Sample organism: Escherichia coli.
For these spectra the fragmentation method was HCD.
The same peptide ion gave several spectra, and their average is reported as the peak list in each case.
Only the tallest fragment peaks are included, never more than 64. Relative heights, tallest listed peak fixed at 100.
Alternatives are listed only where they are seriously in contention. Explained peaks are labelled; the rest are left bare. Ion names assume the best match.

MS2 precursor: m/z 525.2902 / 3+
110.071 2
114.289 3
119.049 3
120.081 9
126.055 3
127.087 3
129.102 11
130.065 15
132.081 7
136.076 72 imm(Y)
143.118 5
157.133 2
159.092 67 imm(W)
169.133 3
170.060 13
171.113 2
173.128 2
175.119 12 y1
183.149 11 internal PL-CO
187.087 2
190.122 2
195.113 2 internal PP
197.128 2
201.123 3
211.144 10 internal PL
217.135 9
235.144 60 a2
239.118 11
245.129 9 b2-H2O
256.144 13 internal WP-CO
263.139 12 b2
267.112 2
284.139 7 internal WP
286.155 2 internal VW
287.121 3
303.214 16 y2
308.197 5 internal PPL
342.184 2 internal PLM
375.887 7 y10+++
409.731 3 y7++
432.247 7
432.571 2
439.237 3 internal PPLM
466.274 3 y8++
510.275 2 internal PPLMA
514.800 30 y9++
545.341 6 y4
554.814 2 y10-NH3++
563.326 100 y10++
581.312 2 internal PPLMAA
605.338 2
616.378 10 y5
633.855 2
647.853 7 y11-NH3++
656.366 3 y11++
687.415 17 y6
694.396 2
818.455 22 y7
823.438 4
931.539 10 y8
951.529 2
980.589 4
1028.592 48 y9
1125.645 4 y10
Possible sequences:
1. YVWPPLMAAIEKR | 99%
Molecular formula: C75H116N18O17S | Share of listed intensity explained: 81% | Protein's organism: Escherichia coli